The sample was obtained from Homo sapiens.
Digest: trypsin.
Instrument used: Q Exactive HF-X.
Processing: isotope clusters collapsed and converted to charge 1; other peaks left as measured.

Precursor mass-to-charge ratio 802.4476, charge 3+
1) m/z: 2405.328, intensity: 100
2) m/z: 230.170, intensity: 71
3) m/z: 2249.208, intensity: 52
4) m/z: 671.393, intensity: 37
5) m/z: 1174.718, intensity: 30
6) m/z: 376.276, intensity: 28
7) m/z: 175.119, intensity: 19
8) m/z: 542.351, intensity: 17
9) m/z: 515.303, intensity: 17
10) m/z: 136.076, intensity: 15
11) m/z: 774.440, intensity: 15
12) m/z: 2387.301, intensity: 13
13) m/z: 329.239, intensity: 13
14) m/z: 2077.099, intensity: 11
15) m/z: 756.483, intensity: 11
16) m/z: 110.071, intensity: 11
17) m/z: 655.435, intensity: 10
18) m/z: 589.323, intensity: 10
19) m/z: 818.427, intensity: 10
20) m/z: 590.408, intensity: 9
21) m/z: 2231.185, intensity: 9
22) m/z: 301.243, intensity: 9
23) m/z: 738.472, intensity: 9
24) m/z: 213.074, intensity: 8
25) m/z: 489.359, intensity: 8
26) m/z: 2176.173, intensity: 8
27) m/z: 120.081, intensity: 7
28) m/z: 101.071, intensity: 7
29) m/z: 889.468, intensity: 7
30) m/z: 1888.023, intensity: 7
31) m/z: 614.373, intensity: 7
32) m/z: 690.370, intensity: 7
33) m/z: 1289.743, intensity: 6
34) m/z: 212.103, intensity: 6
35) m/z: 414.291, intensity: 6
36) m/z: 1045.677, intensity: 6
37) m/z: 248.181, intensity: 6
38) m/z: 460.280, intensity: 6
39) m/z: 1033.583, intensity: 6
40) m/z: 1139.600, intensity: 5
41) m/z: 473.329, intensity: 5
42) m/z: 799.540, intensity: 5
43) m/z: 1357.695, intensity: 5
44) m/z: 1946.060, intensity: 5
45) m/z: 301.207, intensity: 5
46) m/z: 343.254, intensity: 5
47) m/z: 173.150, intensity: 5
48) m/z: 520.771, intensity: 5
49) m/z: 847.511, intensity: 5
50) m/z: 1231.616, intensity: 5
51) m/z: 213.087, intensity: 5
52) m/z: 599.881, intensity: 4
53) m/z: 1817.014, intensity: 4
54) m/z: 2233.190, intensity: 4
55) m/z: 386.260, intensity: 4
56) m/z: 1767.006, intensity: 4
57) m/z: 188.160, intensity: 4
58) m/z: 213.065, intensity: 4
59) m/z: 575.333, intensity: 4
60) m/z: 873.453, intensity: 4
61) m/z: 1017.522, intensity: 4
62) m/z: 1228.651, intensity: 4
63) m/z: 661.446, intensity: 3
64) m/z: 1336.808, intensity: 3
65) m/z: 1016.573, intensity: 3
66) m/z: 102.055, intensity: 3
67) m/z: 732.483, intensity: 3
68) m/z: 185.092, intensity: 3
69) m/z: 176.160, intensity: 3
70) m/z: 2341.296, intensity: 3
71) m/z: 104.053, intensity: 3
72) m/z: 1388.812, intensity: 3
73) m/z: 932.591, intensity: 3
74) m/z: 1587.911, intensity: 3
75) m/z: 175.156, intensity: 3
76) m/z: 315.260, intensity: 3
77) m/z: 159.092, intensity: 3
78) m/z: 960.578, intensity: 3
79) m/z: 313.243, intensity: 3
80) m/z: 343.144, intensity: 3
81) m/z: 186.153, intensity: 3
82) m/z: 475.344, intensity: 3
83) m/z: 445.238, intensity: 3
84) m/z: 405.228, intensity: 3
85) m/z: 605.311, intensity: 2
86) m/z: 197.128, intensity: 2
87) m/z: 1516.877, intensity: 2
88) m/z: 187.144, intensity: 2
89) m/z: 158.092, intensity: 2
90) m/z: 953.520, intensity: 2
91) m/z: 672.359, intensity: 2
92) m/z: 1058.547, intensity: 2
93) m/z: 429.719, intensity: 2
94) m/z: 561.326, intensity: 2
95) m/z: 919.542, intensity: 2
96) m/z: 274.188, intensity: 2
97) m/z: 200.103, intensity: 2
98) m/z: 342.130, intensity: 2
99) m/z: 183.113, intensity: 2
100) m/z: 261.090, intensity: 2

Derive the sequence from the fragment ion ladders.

Precursor (3+) at m/z 802.4476: neutral mass 2404.321 Da.

y series read C-terminus first; origin at water plus a proton (19.018):
y1 175.119: +156.101 = R
y2 274.188: +99.069 = V
y3 405.228: +131.040 = M
y5 575.333: +170.105 = perhaps A + V, or G + L/I (order unknown)
y6 932.591: +357.258 = K(+229.16)
y7 1045.677: +113.086 = L/I
y8 1174.718: +129.041 = E
y9 1289.743: +115.025 = D
y10 1388.812: +99.069 = V
y11 1516.877: +128.065 = Q
y12 1587.911: +71.034 = A
y14 1817.014: +229.103 = perhaps Q + T (order unknown)
y15 1946.060: +129.046 = E
y16 2077.099: +131.039 = M
How far from the last y ion to MH+? 328.23 = V with the terminal +229.16

The b series goes from the N-terminus, and its starting value is a proton (1.007):
b1 329.239: +328.232 = V with the terminal +229.16
b2 460.280: +131.041 = M
b3 589.323: +129.043 = E
b4 690.370: +101.047 = T
b5 818.427: +128.057 = Q
b6 889.468: +71.041 = A
b7 1017.522: +128.054 = Q
b9 1231.616: +214.094 = perhaps D + V (order unknown)
b(n) 1888.023: +656.407 = residues left unassigned

Across the two ladders, b 1888.023 to the complement of y 575.333: 57.02 = G
Across the two ladders, b 1888.023 to the complement of y 405.228: 113.08 = L/I

Sequence matched: [TMT6plex]-VMETQAQVDELK[TMT6plex]GIMVR (theoretical mass 2404.322 Da). Telling L from I takes more than these masses.

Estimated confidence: near certain
Labelled peaks:
ion	m/z
Imm-Q	101.071
Imm-E	102.055
Imm-M	104.053
y1-NH3	158.092
y1	175.119
tag ion	230.170
y2	274.188
a1	301.243
b1	329.239
y3	405.228
b2	460.280
a3	561.326
y5	575.333
b3	589.323
b4-H2O	672.359
b4	690.370
b5	818.427
b6	889.468
y6	932.591
b7	1017.522
y7	1045.677
y8	1174.718
b9	1231.616
y9	1289.743
y10	1388.812
y11	1516.877
y12	1587.911
y14	1817.014
b13	1888.023
y15	1946.060
y16	2077.099
prec	2405.328